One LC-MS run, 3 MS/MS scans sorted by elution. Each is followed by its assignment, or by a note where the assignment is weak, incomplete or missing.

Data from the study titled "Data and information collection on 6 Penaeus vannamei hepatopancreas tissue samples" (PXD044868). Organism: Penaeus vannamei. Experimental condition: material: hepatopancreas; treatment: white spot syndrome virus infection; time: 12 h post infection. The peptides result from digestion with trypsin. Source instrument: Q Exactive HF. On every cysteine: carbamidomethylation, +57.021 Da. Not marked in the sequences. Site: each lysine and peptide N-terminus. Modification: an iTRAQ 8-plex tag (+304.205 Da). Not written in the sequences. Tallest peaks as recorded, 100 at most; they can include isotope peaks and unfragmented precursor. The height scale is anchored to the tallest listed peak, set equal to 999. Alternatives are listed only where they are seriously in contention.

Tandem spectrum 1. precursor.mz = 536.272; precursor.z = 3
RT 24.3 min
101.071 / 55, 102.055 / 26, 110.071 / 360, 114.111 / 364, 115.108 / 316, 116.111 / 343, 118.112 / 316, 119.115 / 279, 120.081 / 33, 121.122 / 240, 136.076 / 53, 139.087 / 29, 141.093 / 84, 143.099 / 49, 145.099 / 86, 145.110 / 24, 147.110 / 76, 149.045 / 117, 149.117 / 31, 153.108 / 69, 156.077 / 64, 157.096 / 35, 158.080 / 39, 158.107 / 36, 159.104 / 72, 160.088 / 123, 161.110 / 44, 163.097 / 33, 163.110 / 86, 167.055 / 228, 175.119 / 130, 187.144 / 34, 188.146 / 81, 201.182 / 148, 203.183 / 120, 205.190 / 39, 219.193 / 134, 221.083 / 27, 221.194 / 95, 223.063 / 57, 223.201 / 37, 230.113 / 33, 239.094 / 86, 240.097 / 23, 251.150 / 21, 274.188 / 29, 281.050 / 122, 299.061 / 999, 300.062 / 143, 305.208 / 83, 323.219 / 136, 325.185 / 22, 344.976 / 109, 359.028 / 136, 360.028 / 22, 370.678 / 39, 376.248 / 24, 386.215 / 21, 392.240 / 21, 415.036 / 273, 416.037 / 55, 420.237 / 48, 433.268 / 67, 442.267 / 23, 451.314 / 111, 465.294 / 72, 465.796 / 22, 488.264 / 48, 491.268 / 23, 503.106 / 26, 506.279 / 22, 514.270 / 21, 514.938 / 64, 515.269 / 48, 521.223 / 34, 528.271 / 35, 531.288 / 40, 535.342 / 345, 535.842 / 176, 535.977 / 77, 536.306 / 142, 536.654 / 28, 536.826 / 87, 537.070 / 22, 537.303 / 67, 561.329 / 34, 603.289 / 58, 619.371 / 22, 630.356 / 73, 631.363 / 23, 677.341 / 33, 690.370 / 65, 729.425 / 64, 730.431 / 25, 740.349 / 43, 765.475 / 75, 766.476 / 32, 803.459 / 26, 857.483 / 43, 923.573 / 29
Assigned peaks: 114.111 = reporter; 110.071 = imm. H; 116.111 = reporter; 115.108 = reporter; 118.112 = reporter; 119.115 = reporter; 121.122 = reporter; 175.119 = y1; 433.268 = b1; 690.370 = b3; 514.938 = p-CH4SO+++; 603.289 = y5-CH4SO; 101.071 = imm. Q; 515.269 = p-CH4SO+++ iso1; 488.264 = y4-CH4SO; 740.349 = y6-CH4SO; 528.271 = b6++; 561.329 = b2; 274.188 = y2; 102.055 = imm. E; 803.459 = b4
Candidate: QQELHDM[+15.9949]MVR
Chance of being right: 60%
Lower-ranked matches: QQELHDMM[+15.9949]VR 30%
The doubt is over which residue is modified.

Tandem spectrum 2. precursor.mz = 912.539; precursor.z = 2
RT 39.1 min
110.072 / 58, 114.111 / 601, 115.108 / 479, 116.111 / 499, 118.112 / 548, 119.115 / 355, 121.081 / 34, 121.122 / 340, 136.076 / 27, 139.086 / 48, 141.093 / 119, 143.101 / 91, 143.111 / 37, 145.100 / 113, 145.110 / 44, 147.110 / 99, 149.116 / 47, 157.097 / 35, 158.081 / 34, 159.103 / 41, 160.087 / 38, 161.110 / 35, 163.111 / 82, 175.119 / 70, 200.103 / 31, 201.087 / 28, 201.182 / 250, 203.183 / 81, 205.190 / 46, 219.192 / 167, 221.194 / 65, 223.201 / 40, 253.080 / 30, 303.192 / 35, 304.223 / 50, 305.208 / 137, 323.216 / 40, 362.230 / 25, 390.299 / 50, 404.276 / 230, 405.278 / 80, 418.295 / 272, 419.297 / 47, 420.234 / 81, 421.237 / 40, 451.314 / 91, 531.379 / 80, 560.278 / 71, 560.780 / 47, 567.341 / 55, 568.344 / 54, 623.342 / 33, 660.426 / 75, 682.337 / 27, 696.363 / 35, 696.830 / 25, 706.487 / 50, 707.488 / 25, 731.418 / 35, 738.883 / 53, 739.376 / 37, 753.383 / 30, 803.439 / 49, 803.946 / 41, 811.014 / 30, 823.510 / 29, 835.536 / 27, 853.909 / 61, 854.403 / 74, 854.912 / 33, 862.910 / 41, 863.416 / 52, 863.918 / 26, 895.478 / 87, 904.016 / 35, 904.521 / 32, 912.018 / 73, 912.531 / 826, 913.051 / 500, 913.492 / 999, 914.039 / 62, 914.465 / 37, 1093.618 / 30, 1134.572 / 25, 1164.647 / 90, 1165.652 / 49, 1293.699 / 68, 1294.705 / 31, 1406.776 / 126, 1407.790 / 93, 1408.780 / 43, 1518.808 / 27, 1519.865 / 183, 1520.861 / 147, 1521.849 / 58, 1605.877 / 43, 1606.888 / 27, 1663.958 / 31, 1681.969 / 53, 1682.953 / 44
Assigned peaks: 912.531 = p++; 114.111 = reporter; 118.112 = reporter; 116.111 = reporter; 115.108 = reporter; 119.115 = reporter; 121.122 = reporter; 418.295 = b1; 1406.776 = y9; 1407.790 = y9 iso1; 451.314 = y1; 1164.647 = y7; 531.379 = b2; 660.426 = b3; 1293.699 = y8; 706.487 = y3; 390.299 = a1; 1165.652 = y7 iso1; 419.297 = b1 iso1; 904.016 = p-NH3++; 904.521 = p-NH3++ iso1; 1294.705 = y8 iso1; 1093.618 = y6; 835.536 = y4; 707.488 = y3 iso1
Candidate: LLEAEEEVRK
Chance of being right: 99%
Lower-ranked matches: n/a

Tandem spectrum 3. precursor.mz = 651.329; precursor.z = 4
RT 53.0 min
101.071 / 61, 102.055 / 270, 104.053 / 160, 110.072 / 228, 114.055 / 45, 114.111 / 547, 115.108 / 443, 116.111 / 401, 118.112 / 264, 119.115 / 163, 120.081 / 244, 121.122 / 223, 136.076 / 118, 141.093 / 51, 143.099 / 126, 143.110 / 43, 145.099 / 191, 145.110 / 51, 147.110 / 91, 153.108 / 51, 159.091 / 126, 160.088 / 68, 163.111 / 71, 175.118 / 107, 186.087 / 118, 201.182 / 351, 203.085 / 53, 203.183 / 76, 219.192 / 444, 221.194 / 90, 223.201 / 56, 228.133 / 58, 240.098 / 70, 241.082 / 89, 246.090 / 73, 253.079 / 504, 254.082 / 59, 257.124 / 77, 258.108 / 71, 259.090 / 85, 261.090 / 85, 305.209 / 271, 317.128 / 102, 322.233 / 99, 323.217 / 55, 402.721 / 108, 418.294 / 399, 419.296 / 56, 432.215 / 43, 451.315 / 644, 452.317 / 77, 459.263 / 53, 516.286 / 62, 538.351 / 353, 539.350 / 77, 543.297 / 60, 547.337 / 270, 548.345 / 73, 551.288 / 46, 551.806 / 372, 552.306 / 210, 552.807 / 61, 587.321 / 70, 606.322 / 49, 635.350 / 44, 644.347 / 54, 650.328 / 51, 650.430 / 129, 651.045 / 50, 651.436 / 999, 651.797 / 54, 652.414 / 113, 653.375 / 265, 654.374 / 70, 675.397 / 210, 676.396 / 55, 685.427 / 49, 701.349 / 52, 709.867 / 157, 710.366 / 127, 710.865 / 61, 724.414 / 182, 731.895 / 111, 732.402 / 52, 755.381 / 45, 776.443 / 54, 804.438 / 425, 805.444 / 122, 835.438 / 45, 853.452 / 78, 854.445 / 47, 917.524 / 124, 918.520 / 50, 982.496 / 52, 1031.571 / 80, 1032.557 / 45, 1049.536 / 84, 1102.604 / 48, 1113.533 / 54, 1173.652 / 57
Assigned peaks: 451.315 = y1; 114.111 = reporter; 115.108 = reporter; 804.438 = b4; 116.111 = reporter; 418.294 = b1; 538.351 = y2; 305.209 = cleaved tag; 102.055 = imm. E; 547.337 = b2; 653.375 = y3; 118.112 = reporter; 121.122 = reporter; 675.397 = b3; 724.414 = y4; 119.115 = reporter; 104.053 = imm. M; 917.524 = b5; 805.444 = b4 iso1; 317.128 = int(ANM); 1031.571 = b6; 853.452 = y5; 452.317 = y1 iso1; 539.350 = y2 iso1; 257.124 = int(NAA); 548.345 = b2 iso1; 654.374 = y3 iso1; 101.071 = imm. Q; 1173.652 = b8; 419.296 = b1 iso1; 676.396 = b3 iso1; 776.443 = a4; 1113.533 = y7; 982.496 = y6; 918.520 = b5 iso1; 1102.604 = b7; 835.438 = y5-H2O
Candidate: LEQELNAANMAMEEADSK
Chance of being right: 99%
Lower-ranked matches: n/a